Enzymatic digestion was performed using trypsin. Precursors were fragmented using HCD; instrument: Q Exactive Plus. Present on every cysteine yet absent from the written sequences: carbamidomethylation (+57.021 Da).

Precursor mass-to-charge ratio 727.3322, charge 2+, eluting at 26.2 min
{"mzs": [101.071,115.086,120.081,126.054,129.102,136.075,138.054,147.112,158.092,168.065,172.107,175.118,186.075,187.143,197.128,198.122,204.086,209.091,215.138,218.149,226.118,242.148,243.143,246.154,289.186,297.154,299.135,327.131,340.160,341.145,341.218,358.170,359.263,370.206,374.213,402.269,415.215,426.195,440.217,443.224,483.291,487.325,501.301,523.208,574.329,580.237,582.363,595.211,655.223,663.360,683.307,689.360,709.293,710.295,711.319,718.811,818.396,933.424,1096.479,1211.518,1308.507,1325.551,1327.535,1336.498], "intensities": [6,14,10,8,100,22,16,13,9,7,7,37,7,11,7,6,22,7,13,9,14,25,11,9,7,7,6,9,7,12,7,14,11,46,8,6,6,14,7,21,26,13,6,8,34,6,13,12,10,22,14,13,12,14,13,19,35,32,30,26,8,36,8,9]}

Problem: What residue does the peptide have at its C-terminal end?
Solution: Arginine [R].

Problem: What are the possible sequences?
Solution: {"KNDYDEDSLQAR": "99%"}

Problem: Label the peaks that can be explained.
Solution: 175.118 [y1], 1325.551 [y11], 818.396 [y7], 574.329 [y5], 933.424 [y8], 1096.479 [y9], 1211.518 [y10], 136.075 [imm. Y], 718.811 [precursor-NH3^2], 226.118 [b2-NH3], 358.170 [b3], 689.360 [y6], 341.145 [b3-NH3], 243.143 [b2], 158.092 [y1-NH3], 246.154 [y2], 374.213 [y3], 340.160 [b3-H2O], 101.071 [imm. Q]

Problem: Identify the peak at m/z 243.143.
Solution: m/z 243.143 corresponds to b2, i.e. the first 2 residues (KN), charge 1+.

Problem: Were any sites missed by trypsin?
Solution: Missed cleavages: 1; C-terminal to K1.

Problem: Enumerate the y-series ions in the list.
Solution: y1, y2, y3, y5, y6, y7, y8, y9, y10 and y11.